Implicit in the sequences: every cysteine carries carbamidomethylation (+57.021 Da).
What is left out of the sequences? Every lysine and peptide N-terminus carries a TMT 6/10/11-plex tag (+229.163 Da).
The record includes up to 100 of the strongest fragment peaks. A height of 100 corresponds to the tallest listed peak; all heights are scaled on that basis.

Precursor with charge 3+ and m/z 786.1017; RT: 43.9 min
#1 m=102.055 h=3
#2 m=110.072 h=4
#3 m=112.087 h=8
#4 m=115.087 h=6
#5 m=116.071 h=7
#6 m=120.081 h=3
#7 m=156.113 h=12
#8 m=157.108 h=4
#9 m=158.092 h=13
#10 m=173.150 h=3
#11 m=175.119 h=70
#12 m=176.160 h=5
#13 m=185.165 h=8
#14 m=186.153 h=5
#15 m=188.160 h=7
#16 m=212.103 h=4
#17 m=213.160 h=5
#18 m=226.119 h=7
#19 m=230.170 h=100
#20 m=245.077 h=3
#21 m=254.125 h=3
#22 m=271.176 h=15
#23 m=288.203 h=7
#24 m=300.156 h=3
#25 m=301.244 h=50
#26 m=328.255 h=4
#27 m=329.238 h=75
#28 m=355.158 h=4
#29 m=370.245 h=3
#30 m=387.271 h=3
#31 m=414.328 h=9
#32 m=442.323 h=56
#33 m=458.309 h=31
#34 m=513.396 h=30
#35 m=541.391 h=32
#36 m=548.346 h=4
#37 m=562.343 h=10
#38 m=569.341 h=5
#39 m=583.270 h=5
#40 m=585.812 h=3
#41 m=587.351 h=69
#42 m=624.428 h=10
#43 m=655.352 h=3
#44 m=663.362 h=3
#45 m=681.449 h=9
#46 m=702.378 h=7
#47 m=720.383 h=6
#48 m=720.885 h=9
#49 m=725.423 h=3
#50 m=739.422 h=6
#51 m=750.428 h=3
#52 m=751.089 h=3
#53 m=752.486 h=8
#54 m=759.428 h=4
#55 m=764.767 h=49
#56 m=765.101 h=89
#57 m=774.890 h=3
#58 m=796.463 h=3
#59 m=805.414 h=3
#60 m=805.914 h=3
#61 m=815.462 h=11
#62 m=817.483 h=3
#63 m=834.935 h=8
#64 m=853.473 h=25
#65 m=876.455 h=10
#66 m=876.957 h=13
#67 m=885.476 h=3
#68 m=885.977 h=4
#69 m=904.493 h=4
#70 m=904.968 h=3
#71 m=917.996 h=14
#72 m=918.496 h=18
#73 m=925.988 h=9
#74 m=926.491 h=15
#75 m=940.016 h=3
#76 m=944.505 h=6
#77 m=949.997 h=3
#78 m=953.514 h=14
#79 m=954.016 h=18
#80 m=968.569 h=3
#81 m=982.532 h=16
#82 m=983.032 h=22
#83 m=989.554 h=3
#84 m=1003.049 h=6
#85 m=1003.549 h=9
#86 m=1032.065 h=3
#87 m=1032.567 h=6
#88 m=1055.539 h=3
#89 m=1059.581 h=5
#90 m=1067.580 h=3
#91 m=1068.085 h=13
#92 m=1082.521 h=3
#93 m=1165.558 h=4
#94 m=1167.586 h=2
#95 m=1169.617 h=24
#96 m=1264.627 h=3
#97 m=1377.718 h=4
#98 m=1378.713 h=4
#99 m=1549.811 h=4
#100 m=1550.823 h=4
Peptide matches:
* VLVM[Oxidation]GATNRPQELDEAVLR [almost certain, 99%]
Elemental formula: C98[13C]4H175N28[15N]O32S; Monoisotopic mass: 2355.2783 Da; Intensity explained: 72%; Measured neutral mass: 2355.283 Da; Stretches of unproven order: G5-T7, P10-Q11
Assigned peaks: 102.055 is immonium E; 112.087 is immonium R-NH3; 157.108 is y1-H2O; 158.092 is y1-NH3; 175.119 is y1; 185.165 is internal LV-CO; 213.160 is internal LV; 226.119 is internal PQ; 230.170 is tag ion; 245.077 is internal DE; 271.176 is y2-NH3; 288.203 is y2; 300.156 is internal EAV; 301.244 is a1; 329.238 is b1; 355.158 is internal PQE; 370.245 is y3-NH3; 387.271 is y3; 414.328 is a2; 442.323 is b2; 458.309 is y4; 513.396 is a3; 541.391 is b3; 569.341 is y5-H2O; 583.270 is internal PQELD; 587.351 is y5; 624.428 is b4-CH4SO; 663.362 is y11++; 681.449 is b5-CH4SO; 702.378 is y6; 720.383 is y12++; 720.885 is y12++ isotope; 752.486 is b6-CH4SO; 764.767 is precursor-CH4SO+++; 765.101 is precursor-CH4SO+++ isotope; 815.462 is y7; 834.935 is y15++; 876.957 is b14-NH3++; 885.476 is b14++; 885.977 is b14++ isotope; 926.491 is y8-H2O; 944.505 is y8; 949.997 is b15++; 1055.539 is y9-NH3; 1169.617 is y10

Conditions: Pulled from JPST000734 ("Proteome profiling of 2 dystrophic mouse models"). The sample under study is from Mus musculus. Experimental condition: strain: C57BL/6 background; material: tibialis anterior muscle; health: mixed: healthy and Duchenne muscular dystrophy models; multiplexed genotypes: wild type, mdx, mdx52 (3 mice each); fraction: IEF fraction 68. The protein sample was treated with trypsin for digestion. Peptides were fragmented with HCD and the spectra were recorded on Q Exactive.